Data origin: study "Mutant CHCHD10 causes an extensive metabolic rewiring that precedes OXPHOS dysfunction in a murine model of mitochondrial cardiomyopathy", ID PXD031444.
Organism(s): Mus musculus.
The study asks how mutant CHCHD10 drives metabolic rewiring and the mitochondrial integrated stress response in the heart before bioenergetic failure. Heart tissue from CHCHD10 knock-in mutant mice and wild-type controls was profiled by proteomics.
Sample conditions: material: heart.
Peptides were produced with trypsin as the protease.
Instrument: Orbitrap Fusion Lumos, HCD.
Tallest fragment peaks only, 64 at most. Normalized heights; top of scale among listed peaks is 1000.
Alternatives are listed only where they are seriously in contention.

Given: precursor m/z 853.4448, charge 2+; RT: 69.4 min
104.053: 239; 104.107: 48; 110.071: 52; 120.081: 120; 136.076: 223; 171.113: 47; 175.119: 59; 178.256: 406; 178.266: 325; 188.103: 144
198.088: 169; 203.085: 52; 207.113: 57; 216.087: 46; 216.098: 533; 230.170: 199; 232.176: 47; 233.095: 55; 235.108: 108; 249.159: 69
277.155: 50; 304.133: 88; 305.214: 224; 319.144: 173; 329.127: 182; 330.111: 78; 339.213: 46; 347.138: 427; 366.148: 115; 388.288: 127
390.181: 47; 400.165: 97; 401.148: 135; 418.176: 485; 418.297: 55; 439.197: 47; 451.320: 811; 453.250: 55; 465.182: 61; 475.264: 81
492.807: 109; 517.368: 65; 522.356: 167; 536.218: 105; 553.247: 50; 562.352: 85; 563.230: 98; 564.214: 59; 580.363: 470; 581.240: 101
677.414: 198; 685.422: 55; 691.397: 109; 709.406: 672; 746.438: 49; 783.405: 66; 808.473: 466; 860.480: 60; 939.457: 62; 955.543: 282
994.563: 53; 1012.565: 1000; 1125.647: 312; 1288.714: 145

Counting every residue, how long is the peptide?
12 amino acid residues.

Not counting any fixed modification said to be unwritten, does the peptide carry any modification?
Yes, namely a TMTpro tag on K12.

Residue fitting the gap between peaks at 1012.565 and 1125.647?
Taking the difference yields 113.082, in agreement with leucine or isoleucine (L/I), residue mass 113.084.

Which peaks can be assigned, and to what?
451.320 = y1 +K[TMTpro] | 580.363 = y2 +E | 709.406 = y3 +E | 808.473 = y4 +V | 955.543 = y5 +F | 1012.565 = y6 +G | 1125.647 = y7 +I | 1288.714 = y8 +Y | 216.098 = b2 +NT | 347.138 = b3 +M | 418.176 = b4 +A | 581.240 = b5 +Y | 562.352 = y2-H2O | 691.397 = y3-H2O | 994.563 = y6-H2O | 198.088 = b2-H2O | 329.127 = b3-H2O | 330.111 = b3-NH3 | 400.165 = b4-H2O | 401.148 = b4-NH3 | 563.230 = b5-H2O | 564.214 = b5-NH3 | 188.103 = a2 | 319.144 = a3 | 390.181 = a4 | 553.247 = a5 | 171.113 = int(IG) | 203.085 = int(MA) | 207.113 = int(AY-CO) | 233.095 = int(TM) | 235.108 = int(AY) | 249.159 = int(YI-CO) | 277.155 = int(YI) | 304.133 = int(TMA) | 366.148 = int(MAY) | 104.053 = imm(M) | 120.081 = imm(F) | 136.076 = imm(Y) | 305.214 = intact tag

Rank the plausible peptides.
1) NTMAYIGFVEEK[TMTpro] (high)